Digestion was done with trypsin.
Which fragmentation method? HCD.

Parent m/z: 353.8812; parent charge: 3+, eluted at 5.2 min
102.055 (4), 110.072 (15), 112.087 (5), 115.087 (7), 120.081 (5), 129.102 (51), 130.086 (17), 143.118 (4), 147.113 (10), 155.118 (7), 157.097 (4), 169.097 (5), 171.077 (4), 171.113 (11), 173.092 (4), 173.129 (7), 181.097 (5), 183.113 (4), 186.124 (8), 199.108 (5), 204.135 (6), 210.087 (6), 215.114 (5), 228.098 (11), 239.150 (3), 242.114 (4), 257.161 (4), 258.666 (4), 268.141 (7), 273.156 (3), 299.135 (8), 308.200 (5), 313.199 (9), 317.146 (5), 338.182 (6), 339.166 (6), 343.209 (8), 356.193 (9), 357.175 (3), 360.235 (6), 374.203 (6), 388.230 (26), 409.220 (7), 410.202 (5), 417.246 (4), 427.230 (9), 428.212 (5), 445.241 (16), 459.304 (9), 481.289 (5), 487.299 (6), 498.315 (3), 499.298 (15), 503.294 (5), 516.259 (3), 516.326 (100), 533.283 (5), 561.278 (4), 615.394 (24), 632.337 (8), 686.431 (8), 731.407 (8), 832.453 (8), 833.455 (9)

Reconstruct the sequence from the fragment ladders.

Precursor m/z 353.8812, charge 3+, neutral mass 1058.622 Da.

Take water plus a proton (19.018) as the start and read the y series from the C-terminus:
y1 147.113: +128.095 = K
y2 204.135: +57.022 = G
y3 360.235: +156.100 = R
y4 459.304: +99.069 = V
y5 516.326: +57.022 = G
y6 615.394: +99.068 = V
y7 686.431: +71.037 = A
Step from the last y ion to MH+: 373.20 = an open gap

Reading from the N-terminal end, the b series starts at a proton (1.007):
b2 186.124: +185.117 = a gap that could be G + K
b3 273.156: +87.032 = S
b4 374.203: +101.047 = T
b5 445.241: +71.038 = A

Result: {185.117}STAVGVRGK, incomplete where a mass is shown.

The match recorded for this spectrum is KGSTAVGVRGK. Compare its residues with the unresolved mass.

KG accounts for the 185.117 gap (calc. 185.116).
Peptide mass: 1058.620 Da (calculated).

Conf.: high
Marked peaks: {"112.087": "imm R-NH3", "129.102": "y1-H2O", "130.086": "y1-NH3", "143.118": "AV-CO internal", "147.113": "y1", "157.097": "VG internal", "169.097": "b2-NH3", "171.113": "AV internal", "173.092": "TA internal", "186.124": "b2", "204.135": "y2", "258.666": "y5++", "273.156": "b3", "308.200": "y6++", "313.199": "GVR internal", "317.146": "GSTA internal", "343.209": "y3-NH3", "356.193": "b4-H2O", "357.175": "b4-NH3", "360.235": "y3", "374.203": "b4", "417.246": "a5", "427.230": "b5-H2O", "428.212": "b5-NH3", "445.241": "b5", "459.304": "y4", "499.298": "y5-NH3", "516.326": "y5", "615.394": "y6", "686.431": "y7"}